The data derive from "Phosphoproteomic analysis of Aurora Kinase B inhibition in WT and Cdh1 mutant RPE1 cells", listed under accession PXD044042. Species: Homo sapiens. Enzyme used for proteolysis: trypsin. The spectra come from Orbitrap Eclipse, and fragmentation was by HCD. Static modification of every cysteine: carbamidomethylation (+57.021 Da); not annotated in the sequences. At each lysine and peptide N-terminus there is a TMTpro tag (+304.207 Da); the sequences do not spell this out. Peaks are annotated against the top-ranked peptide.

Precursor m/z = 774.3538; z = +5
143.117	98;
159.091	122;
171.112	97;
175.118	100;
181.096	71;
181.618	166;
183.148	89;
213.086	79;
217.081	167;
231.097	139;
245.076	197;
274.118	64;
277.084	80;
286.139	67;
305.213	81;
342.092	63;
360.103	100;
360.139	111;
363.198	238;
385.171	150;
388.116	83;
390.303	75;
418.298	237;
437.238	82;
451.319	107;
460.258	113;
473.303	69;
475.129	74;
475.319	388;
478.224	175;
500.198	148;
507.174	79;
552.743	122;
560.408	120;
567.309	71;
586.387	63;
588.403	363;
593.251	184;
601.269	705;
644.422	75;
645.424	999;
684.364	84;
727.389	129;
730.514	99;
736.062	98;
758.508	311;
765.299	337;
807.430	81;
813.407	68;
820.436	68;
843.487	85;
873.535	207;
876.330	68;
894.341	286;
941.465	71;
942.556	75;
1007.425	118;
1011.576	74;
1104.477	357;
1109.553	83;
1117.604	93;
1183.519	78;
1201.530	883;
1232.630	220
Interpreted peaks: 175.118 is y1 +R; 363.198 is y3 +TS; 478.224 is y4 +D; 593.251 is y5 +D; 765.299 is y7 +GD; 894.341 is y8 +E; 1007.425 is y9 +L; 1104.477 is y10 +P; 552.743 is y10^2; 1201.530 is y11 +P; 601.269 is y11^2; 418.298 is b1 +L; 475.319 is b2 +G; 588.403 is b3 +L; 645.424 is b4 +G; 758.508 is b5 +I; 873.535 is b6 +D; 1117.604 is b8 +ED; 1232.630 is b9 +D; 876.330 is y8-H2O; 1183.519 is y11-H2O; 390.303 is a1; 560.408 is a3; 730.514 is a5; 143.117 is internal GL-CO; 171.112 is internal GL; 213.086 is internal DP; 217.081 is internal DT; 231.097 is internal TE; 245.076 is internal DE; 277.084 is internal EM(ox); 286.139 is internal GID; 342.092 is internal DED-H2O; 360.103 is internal DED; 360.139 is internal TEE; 385.171 is internal DPTA; 437.238 is internal PPLE; 475.129 is internal DEDD; 500.198 is internal PTADD; 507.174 is internal TEEM(ox); 305.213 is tag ion
Candidate peptides:
1) LGLGIDEDDPTADDTSAAVTEEM(ox)PPLEGDDDTSR - 99%
Modifications: oxidation on M23
Chemical formula: C152[13C]7H252N38[15N]2O69S
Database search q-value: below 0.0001
Source protein: Heat shock protein HSP 90-alpha (HSP90AA1, P07900)
Protein positions: 694-727
Species: Homo sapiens
Order not shown by the fragments: E7-D8, P10-M23, G28-D29, T32-S33